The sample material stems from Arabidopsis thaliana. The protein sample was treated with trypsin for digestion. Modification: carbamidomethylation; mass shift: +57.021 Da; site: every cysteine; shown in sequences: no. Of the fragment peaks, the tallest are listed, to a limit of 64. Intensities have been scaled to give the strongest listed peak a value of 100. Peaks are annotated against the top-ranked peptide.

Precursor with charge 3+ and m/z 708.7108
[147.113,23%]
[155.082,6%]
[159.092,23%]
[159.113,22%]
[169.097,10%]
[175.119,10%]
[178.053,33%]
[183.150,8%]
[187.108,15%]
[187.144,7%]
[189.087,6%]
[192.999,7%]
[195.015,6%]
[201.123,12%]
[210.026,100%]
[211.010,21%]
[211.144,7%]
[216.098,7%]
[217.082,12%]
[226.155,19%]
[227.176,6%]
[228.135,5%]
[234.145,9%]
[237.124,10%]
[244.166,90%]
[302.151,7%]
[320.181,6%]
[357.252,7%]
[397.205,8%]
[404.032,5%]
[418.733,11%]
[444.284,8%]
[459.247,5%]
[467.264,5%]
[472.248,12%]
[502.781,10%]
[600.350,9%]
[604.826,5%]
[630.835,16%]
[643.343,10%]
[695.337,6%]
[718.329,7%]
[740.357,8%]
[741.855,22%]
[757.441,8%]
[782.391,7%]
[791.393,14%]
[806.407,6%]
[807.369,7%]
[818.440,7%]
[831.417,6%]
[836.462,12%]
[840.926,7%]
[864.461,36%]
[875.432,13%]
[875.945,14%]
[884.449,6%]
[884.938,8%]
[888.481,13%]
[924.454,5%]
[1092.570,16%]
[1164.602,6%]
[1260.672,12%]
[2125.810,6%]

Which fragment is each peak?
m/z 147.113: y1
m/z 244.166: y2
m/z 357.252: y3
m/z 444.284: y4
m/z 757.441: y7
m/z 888.481: y8
m/z 1092.570: y10
m/z 1260.672: y12
m/z 630.835: y12^2+
m/z 472.248: b4
m/z 600.350: b5
m/z 864.461: b7
m/z 741.855: b13^2+
m/z 791.393: b14^2+
m/z 840.926: b15^2+
m/z 884.449: b16^2+
m/z 226.155: y2-H2O
m/z 818.440: y15-NH3^2+
m/z 875.945: y16-NH3^2+
m/z 782.391: b14-H2O^2+
m/z 875.432: b16-H2O^2+
m/z 836.462: a7
m/z 159.113: int(VS-CO)
m/z 169.097: int(PA)
m/z 183.150: int(IP-CO)
m/z 187.108: int(VS)
m/z 189.087: int(TD-CO)
m/z 201.123: int(SI)
m/z 211.144: int(IP)
m/z 217.082: int(TD)

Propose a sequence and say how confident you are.
VRTDKTYPAGFMDVVSIPK (99%)

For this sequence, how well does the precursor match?
Expected m/z 708.7101; deviation +1.0 ppm.

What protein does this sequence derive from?
Small ribosomal subunit protein eS4z (RPS4A, Q93VH9), residues 76 to 94 (shared; other genes: 9).

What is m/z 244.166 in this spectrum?
Peak m/z 244.166 -> y2: the last 2 residues (PK), charge 1+.